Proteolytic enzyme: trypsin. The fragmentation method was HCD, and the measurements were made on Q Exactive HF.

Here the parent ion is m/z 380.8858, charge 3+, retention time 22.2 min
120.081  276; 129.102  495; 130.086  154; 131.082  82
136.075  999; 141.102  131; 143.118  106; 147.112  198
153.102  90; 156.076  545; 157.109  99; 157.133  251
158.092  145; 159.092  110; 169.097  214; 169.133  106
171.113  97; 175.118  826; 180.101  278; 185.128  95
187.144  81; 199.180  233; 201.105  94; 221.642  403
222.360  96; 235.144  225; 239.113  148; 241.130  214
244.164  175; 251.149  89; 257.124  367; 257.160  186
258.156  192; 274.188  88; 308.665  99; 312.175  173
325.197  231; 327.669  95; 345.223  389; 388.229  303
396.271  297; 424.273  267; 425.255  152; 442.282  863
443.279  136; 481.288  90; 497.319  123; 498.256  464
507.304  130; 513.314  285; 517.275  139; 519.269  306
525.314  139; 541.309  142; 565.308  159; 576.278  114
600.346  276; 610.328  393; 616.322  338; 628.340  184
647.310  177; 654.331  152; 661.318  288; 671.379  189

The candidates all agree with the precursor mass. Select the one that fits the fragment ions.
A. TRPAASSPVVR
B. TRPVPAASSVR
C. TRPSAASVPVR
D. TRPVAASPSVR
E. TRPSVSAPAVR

E. Ion types: b and y; matched: 3 for A, 3 for B, 3 for C, 4 for D and 11 for E.

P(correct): 99%
Fragment annotation:
y1-18 157.109
y1-17 158.092
y1 175.118
y4^2+ 221.642
b2-17 241.130
y5^2+ 257.160
b2 258.156
y2 274.188
y3 345.223
y4-17 425.255
y4 442.282
y5 513.314
b5 541.309
y6 600.346
b6-18 610.328
b6 628.340